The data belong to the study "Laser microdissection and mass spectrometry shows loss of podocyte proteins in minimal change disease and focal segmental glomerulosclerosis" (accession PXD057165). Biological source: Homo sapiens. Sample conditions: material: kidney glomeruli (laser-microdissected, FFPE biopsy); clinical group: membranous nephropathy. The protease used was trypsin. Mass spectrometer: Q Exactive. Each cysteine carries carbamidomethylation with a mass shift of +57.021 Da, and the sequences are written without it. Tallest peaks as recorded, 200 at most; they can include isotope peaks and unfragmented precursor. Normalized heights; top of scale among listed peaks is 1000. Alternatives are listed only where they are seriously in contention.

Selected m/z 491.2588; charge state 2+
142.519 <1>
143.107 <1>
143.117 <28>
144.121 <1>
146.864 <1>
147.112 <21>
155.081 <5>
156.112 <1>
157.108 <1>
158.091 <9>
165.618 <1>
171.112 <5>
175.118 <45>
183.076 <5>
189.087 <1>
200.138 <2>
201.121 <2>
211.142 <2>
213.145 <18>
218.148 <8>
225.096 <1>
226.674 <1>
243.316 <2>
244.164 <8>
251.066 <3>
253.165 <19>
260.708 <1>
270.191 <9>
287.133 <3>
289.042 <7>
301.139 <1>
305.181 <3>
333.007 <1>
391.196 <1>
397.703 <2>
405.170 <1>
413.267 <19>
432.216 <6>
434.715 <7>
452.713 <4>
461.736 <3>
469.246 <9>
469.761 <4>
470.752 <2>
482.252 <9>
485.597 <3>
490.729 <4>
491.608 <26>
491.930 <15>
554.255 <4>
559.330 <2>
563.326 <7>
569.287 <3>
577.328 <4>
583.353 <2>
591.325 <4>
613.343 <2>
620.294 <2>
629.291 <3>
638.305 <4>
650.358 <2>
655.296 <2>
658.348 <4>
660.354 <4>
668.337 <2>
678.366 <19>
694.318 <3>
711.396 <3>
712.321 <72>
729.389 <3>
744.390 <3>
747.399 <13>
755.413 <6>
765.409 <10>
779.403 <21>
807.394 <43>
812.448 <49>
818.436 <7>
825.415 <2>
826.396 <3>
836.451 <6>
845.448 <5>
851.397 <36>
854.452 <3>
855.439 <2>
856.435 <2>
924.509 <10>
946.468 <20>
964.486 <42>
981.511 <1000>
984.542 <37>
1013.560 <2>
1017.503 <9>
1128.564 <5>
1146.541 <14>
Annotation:
157.108,y1-H2O
158.091,y1-NH3
175.118,y1
253.165,b2-NH3
270.191,b2
287.133,y2-NH3
391.196,y3
434.715,y7(2+)
482.252,p-H2O(2+)
554.255,y4
563.326,a5
591.325,b5
650.358,a6
655.296,y5
660.354,b6-H2O
678.366,b6
694.318,y6-H2O
712.321,y6
779.403,a7
807.394,b7
851.397,y7-NH3
981.511,p
Putative IDs:
#1 IRGTYSER - 90%
Formula: C41H68N14O14
Share of listed intensity explained: 72%
Backbone bonds with an ion: 7 of 7
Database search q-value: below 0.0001
Source protein: Laminin subunit gamma-1 (LAMC1, P11047)
Observed mass: 980.503 Da
Residues the ladder does not order: none